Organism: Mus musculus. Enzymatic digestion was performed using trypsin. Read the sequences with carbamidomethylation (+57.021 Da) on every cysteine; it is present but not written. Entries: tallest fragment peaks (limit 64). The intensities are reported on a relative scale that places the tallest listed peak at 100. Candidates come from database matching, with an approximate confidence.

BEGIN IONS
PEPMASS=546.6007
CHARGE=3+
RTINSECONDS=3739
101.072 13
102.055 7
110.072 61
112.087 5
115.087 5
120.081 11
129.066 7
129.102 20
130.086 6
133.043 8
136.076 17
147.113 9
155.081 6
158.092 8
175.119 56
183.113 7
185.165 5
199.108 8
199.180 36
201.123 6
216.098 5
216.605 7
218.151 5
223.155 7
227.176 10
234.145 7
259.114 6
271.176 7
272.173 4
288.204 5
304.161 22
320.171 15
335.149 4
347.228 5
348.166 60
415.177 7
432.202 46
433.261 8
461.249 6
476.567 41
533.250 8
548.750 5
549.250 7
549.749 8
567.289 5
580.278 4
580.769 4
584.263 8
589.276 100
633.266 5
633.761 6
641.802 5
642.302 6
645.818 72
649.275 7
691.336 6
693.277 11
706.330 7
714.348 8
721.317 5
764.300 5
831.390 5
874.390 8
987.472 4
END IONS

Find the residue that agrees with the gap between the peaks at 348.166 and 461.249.
The two peaks differ by 113.083; this matches leucine or isoleucine (L/I), residue mass 113.084.

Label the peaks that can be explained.
101.072	imm(Q)
102.055	imm(E)
110.072	imm(H)
112.087	imm(R-NH3)
158.092	y_1-NH3
175.119	y_1
183.113	a_2
201.123	internal IS
304.161	y_2
320.171	a_3
348.166	b_3
461.249	b_4
476.567	y_12^3
580.769	y_10-NH3^2
589.276	y_10^2
645.818	y_11^2
649.275	y_5
714.348	y_12^2
764.300	y_6

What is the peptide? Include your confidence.
[-17.0265]-QVHISGIRDSEEER (very high)